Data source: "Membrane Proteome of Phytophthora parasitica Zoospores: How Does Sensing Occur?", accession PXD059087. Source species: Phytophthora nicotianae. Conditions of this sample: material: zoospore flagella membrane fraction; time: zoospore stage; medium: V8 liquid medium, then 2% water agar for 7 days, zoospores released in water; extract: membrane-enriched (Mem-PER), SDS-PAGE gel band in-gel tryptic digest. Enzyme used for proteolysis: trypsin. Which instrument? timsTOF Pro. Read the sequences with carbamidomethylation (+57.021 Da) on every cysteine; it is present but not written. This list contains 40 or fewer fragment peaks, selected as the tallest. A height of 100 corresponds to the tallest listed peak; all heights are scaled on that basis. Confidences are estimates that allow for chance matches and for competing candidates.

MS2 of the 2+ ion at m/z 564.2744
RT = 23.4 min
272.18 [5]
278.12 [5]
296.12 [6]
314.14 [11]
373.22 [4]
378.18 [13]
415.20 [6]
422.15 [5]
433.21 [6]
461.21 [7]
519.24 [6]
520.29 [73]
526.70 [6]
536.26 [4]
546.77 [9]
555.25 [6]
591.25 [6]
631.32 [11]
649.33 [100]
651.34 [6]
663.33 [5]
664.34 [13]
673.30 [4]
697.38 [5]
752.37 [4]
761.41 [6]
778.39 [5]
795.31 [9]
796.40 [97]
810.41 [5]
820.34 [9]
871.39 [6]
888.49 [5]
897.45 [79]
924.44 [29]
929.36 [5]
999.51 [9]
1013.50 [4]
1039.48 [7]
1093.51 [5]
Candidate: ETTFEFTPR
Est. probability: 99%
Other contenders: n/a
PTMs: none
Chemical formula: C51H74N12O17
Precursor neutral mass: 1126.534 Da
Residues the ladder does not order: E1-T2, T7-R9
Annotated peaks:
272.18 [5] (unassigned)
278.12 [5] (unassigned)
296.12 [6] (unassigned)
314.14 [11] (unassigned)
373.22 [4] (y3)
378.18 [13] (unassigned)
415.20 [6] (unassigned)
422.15 [5] (unassigned)
433.21 [6] (unassigned)
461.21 [7] (b4-18)
519.24 [6] (unassigned)
520.29 [73] (y4)
526.70 [6] (unassigned)
536.26 [4] (unassigned)
546.77 [9] (unassigned)
555.25 [6] (unassigned)
591.25 [6] (unassigned)
631.32 [11] (y5-18)
649.33 [100] (y5)
651.34 [6] (unassigned)
663.33 [5] (unassigned)
664.34 [13] (unassigned)
673.30 [4] (unassigned)
697.38 [5] (unassigned)
752.37 [4] (unassigned)
761.41 [6] (unassigned)
778.39 [5] (y6-18)
795.31 [9] (unassigned)
796.40 [97] (y6)
810.41 [5] (unassigned)
820.34 [9] (unassigned)
871.39 [6] (unassigned)
888.49 [5] (unassigned)
897.45 [79] (y7)
924.44 [29] (unassigned)
929.36 [5] (unassigned)
999.51 [9] (unassigned)
1013.50 [4] (unassigned)
1039.48 [7] (unassigned)
1093.51 [5] (unassigned)